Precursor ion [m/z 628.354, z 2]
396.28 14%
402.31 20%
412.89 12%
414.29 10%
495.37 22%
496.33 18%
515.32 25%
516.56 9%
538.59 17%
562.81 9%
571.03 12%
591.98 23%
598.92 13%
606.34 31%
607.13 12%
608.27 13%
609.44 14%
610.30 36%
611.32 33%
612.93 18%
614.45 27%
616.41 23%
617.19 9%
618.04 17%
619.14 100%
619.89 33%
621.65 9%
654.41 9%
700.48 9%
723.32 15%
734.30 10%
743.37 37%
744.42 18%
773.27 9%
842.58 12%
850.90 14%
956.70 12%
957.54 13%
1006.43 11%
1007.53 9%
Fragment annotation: 402.31 [y3], 515.32 [y4], 614.45 [y5], 743.37 [y6], 842.58 [y7], 956.70 [y8], 414.29 [b4], 396.28 [b4-H2O], 495.37 [b5-H2O], 723.32 [b7-H2O], 619.14 [p-H2O²⁺], 744.42 [y6 iso1]
Possible sequences:
#1 EGINVEVINLR, probability 99%
Modifications: none; Formula: C54H94N16O18; Bond coverage: 6 of 10; From protein: Pyruvate dehydrogenase E1 component subunit beta (KP509_22G055800, A0A8T2S5F7); Species: Ceratopteris richardii; Observed mass: 1254.693 Da

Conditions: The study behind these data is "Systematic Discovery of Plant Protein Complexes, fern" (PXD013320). Sample source (organism): Ceratopteris richardii. Sample conditions: run type: fraction series; material: frond extract; extract: native extract, size exclusion chromatography. Peptides were produced with trypsin as the protease. Spectrometer: Orbitrap Fusion. Fragment masses are of low resolution, good to about 0.5 m/z.